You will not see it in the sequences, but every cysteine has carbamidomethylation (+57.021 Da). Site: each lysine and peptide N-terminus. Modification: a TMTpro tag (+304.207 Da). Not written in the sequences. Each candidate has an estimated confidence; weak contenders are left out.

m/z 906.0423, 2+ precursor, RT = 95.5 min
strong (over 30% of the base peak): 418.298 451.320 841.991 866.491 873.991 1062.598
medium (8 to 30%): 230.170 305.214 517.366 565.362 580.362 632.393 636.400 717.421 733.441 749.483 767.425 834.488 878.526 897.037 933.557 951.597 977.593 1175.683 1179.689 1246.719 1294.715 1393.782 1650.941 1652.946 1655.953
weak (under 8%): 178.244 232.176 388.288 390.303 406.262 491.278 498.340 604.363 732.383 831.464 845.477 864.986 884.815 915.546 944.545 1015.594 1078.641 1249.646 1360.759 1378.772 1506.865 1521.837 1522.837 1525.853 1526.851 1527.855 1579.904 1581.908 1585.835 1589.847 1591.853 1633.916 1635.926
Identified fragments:
- whole tag, 305.214
- a1, 390.303
- b1, 418.298
- y1, 451.320
- b2, 517.366
- y2, 565.362
- b3, 632.393
- y3, 636.400
- b4, 733.441
- y4, 749.483
- b5, 834.488
- y5, 878.526
- parent-H2O^2, 897.037
- b6-H2O, 915.546
- b6, 933.557
- y6, 977.593
- b7, 1062.598
- y7, 1078.641
- b8, 1175.683
- y8, 1179.689
- b9, 1246.719
- y9, 1294.715
- b10, 1360.759
- y10, 1393.782
Matches:
1. LVDTTVELANK, 99%
PTMs: only the fixed ones
Molecular formula: C68[13C]14H141N15[15N]4O25
Calculated mass: 1810.0697 Da
Mass error: +0.2 ppm
Bond coverage: 10 of 10
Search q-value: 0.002
From protein: Splicing factor 3B subunit 1 (SF3B1, O75533)
Location: 833-843
Precursor neutral mass: 1810.070 Da
Termini: one end was not made by the enzyme

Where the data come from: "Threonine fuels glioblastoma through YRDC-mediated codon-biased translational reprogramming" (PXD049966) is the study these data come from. The sample was taken from Homo sapiens. Sample details: strain: GSC456; material: glioblastoma stem cells; health: glioblastoma; fraction: 04. Protease: trypsin. The peptide ions were fragmented by HCD; the mass spectrometer was Orbitrap Fusion Lumos.